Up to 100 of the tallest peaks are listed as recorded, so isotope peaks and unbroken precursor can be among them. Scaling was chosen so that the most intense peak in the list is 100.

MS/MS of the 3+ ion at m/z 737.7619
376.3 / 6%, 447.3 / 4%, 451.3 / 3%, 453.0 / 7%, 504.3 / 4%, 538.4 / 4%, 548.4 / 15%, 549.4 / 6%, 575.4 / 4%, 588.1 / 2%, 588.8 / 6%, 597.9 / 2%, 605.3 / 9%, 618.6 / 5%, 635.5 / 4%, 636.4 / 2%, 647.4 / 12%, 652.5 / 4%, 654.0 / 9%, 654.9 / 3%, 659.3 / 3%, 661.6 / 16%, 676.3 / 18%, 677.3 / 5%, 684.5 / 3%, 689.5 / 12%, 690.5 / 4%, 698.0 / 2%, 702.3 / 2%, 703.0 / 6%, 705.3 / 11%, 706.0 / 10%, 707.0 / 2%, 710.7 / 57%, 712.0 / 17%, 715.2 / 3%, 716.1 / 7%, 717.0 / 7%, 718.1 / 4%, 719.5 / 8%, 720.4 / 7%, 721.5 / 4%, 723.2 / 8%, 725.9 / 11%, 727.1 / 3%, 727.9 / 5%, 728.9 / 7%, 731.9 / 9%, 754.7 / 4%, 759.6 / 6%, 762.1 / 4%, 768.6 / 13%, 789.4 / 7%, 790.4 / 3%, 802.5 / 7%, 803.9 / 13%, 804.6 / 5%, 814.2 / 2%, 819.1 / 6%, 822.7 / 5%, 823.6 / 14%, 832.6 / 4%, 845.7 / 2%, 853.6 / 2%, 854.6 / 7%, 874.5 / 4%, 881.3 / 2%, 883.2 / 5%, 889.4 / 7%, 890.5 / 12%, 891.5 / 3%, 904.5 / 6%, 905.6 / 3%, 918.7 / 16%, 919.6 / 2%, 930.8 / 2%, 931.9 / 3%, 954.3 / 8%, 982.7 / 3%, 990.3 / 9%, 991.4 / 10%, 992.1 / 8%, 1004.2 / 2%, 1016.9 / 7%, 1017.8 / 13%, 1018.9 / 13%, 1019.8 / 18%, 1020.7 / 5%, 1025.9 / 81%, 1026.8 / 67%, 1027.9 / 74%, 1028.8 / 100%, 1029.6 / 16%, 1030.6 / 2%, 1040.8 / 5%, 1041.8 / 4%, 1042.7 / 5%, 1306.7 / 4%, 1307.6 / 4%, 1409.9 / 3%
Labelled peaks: {"504.3": "y4", "605.3": "y5 +T", "676.3": "y6 +A", "789.4": "y7 +I", "890.5": "y8 +T", "1409.9": "y10 +SK[TMTpro]", "705.3": "y10^2", "762.1": "y11^2 +I", "819.1": "y12^2 +N", "883.2": "y13^2 +Q", "918.7": "y14^2 +A", "376.3": "b1 +[TMTpro]-A", "447.3": "b2 +A", "575.4": "b3 +Q", "689.5": "b4 +N", "802.5": "b5 +I", "661.6": "b7^2 +SK[TMTpro]", "712.0": "b8^2 +T", "768.6": "b9^2 +I", "803.9": "b10^2 +A", "1018.9": "b14^2", "731.9": "p-H2O^3", "677.3": "y6 M+1", "690.5": "b4 M+1", "790.4": "y7 M+1", "891.5": "y8 M+1"}
Hits:
#1 [TMTpro]-AAQNISK[TMTpro]TIATSQNR: 99%
Modifications: a TMTpro tag on the N-terminus and a TMTpro tag on K7
Theoretical neutral mass: 2210.2628 Da
Explained intensity: 22%
Bonds covered: 11 of 14
Observed mass: 2210.264 Da
Residues whose order the peaks leave open: S6-K7, S12-N14

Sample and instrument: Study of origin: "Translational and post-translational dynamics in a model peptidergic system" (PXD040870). Organism of origin: Rattus norvegicus. Sample details: strain: Sprague Dawley; material: supraoptic nucleus (neuronal cell bodies); group: treatments mixed within TMT plex: control and 48 h water deprivation; fraction: 13. Digest: trypsin. Note that the data were acquired on Orbitrap Fusion Lumos with CID fragmentation. Fragment tolerance: 0.5 m/z.